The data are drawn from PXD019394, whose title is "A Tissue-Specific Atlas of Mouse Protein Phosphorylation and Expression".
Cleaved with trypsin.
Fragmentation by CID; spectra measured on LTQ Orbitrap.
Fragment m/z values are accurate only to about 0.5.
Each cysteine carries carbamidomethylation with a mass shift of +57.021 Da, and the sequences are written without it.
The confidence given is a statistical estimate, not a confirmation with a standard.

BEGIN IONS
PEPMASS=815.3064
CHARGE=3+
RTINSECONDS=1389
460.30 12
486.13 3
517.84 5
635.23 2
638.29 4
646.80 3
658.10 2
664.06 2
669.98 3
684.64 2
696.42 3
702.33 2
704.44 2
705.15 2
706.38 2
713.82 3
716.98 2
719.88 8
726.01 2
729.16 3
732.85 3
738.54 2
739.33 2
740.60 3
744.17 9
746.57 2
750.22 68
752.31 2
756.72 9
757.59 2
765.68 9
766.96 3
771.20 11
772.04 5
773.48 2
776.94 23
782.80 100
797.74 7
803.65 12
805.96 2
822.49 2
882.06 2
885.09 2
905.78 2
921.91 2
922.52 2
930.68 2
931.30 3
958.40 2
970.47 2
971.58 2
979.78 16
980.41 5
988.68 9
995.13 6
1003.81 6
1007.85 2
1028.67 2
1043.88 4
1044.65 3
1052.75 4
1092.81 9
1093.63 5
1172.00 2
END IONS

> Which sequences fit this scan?
* LQEDGCS[+79.9663]S[+79.9663]DEEDRKGSTSQR	probable

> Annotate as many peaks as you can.
460.30 (y8++); 486.13 (b4); 635.23 (y6); 646.80 (y11++); 782.80 (prec-H3PO4+++); 822.49 (y14-H3PO4++); 979.78 (y16++); 988.68 (y17-H3PO4++); 1092.81 (y18-H2O++)

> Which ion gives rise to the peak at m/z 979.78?
The signal at m/z 979.78 is annotated y16++: the last 16 residues (GCSSDEEDRKGSTSQR), charge 2+.